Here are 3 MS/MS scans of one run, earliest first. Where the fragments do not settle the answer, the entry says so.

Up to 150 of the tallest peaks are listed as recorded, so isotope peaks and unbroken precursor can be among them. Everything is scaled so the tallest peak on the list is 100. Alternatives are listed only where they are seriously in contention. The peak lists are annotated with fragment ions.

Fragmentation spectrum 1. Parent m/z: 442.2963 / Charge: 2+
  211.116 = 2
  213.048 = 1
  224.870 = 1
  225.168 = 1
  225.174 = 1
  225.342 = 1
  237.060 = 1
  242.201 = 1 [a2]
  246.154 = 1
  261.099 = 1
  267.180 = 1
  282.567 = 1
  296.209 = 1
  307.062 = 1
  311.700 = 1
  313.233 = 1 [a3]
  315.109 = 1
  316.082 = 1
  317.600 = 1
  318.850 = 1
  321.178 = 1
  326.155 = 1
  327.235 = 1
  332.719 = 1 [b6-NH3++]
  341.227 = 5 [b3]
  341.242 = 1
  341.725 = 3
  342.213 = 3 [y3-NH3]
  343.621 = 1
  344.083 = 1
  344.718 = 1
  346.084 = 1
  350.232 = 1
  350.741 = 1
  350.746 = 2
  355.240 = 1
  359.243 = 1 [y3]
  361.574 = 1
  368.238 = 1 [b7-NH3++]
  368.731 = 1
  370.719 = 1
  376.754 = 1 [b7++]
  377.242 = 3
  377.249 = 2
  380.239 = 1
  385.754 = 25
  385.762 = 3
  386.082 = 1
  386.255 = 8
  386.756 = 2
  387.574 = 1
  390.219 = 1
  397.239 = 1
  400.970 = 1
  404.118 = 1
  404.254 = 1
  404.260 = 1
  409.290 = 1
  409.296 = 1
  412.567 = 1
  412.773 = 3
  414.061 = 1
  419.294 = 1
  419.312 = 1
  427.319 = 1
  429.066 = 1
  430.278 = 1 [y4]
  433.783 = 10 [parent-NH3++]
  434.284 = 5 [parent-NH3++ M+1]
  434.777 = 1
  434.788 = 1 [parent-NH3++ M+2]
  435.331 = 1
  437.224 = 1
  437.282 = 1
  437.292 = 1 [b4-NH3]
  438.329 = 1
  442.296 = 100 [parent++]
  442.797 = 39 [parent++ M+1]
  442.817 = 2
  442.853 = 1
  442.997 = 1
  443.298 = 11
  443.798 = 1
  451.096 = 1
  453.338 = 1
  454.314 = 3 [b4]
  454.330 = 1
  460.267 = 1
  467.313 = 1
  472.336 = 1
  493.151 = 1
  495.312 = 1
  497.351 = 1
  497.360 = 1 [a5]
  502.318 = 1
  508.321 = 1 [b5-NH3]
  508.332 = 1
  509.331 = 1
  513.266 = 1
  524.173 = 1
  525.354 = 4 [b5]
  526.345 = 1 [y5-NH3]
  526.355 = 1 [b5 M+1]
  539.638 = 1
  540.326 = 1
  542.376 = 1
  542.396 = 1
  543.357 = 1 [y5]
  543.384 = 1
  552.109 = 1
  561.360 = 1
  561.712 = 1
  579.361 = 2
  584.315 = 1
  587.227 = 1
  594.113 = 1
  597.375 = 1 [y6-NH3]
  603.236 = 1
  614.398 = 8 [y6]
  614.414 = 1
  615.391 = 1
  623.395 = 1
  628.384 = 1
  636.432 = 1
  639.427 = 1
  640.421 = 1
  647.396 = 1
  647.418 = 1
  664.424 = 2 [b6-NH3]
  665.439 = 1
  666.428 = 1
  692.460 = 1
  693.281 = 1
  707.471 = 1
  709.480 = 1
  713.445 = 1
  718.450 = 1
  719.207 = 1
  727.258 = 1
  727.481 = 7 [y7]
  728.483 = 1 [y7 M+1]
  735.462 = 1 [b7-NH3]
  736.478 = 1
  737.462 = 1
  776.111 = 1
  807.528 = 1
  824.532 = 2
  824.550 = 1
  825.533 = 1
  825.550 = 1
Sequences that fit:
1. RLAIARAL | 90%
Monoisotopic mass: 882.5763 Da
Bonds covered: 6 of 7

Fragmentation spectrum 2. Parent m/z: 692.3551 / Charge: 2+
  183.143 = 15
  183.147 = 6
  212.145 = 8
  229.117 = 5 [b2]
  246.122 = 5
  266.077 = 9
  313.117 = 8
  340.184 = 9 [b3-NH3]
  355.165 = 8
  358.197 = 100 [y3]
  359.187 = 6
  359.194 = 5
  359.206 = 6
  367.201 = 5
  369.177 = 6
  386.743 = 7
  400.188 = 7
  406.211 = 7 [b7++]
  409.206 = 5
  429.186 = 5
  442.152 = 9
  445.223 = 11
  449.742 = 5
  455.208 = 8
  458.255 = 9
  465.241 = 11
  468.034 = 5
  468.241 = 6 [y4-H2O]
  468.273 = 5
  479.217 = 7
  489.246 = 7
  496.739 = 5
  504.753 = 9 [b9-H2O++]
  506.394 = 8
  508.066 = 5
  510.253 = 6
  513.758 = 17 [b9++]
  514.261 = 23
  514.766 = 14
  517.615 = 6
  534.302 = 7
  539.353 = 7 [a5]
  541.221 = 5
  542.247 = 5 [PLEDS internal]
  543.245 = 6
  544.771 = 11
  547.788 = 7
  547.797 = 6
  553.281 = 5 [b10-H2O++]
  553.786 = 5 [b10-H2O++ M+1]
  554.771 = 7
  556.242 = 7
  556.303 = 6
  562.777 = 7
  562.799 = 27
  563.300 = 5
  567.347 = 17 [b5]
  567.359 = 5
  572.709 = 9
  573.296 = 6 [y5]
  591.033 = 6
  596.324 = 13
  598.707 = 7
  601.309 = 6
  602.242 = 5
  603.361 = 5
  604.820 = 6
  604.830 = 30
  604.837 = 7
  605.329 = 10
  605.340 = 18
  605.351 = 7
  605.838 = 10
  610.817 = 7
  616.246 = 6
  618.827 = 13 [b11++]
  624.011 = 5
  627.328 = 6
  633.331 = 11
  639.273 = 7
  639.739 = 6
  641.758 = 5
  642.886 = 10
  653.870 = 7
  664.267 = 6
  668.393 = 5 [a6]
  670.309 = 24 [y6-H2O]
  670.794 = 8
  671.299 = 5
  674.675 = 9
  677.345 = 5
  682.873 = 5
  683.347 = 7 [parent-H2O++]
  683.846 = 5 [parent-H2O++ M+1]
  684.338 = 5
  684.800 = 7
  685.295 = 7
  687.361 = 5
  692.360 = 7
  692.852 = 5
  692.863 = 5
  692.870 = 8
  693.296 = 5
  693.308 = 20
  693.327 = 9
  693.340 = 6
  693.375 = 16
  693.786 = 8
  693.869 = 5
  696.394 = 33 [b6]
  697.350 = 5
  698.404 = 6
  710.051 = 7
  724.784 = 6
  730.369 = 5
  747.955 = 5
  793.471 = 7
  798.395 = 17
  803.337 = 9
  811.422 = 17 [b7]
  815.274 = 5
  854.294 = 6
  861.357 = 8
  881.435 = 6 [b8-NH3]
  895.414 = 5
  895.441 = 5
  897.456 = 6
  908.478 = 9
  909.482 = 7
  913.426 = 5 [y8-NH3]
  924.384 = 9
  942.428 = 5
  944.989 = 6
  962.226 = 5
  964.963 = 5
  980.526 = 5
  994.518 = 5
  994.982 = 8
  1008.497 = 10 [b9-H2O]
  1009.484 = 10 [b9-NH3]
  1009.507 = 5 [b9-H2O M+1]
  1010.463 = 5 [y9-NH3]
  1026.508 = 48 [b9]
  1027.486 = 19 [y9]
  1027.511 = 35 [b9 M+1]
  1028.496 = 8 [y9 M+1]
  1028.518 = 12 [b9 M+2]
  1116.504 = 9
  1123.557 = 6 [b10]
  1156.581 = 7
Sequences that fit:
1. IDKPLEDSQPLE | 95%
Monoisotopic mass: 1382.6929 Da
Bonds covered: 8 of 11
Protein match: Inter-alpha-trypsin inhibitor heavy chain H1 (Itih1, Q61702)

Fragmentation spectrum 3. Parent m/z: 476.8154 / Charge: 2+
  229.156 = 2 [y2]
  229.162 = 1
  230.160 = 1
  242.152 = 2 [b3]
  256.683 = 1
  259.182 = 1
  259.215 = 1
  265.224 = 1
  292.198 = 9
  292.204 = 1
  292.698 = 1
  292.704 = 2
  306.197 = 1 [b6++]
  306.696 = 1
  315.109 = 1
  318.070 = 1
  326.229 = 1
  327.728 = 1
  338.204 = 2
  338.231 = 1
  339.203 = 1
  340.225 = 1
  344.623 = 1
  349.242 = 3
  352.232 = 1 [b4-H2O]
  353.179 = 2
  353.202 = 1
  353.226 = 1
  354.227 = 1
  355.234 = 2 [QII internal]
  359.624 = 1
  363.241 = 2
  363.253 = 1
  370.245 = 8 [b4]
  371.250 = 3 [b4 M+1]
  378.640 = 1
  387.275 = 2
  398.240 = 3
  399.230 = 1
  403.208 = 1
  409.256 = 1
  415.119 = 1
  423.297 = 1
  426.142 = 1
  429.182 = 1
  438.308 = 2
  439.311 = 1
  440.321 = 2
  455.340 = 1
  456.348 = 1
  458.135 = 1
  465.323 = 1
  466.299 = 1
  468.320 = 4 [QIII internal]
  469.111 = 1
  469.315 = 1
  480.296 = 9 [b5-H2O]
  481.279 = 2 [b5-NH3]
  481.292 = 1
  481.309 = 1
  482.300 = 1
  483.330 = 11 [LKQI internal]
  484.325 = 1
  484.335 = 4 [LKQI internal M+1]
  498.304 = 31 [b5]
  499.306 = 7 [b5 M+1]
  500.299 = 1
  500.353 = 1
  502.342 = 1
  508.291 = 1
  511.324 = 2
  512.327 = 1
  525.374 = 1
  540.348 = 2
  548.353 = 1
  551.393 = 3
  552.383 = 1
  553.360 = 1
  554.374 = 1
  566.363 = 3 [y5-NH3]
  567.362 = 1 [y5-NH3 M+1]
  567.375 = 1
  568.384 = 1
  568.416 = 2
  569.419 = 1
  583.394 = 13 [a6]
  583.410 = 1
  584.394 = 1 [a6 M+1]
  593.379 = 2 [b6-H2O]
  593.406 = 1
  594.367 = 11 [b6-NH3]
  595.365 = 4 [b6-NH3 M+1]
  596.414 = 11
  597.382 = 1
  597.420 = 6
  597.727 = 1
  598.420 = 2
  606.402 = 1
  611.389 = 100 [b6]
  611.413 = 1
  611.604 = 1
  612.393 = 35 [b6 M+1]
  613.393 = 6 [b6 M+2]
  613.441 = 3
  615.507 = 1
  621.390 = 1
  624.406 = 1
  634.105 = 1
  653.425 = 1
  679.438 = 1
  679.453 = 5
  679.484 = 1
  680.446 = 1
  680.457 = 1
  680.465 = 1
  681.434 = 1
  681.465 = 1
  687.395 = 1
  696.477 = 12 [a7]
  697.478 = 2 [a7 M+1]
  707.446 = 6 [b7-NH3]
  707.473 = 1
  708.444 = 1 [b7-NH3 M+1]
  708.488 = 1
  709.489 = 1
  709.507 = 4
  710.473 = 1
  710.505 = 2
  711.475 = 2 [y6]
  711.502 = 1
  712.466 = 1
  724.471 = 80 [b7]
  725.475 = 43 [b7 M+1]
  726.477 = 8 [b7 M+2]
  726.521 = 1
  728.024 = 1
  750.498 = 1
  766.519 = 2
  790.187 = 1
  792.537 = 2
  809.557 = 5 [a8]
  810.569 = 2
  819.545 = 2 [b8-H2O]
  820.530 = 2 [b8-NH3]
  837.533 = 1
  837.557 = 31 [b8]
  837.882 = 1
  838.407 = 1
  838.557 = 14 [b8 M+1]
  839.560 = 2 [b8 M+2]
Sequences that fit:
1. AGLKQIIIP | 75%
2. KGQAIILLP | 20%
The fragments do not clearly separate these candidates.

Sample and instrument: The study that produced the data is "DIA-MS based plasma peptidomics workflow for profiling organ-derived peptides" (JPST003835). Origin (species): Mus musculus. The sample: material: plasma; extract: endogenous peptide extract. No protease was used to prepare these peptides. Which instrument? timsTOF HT.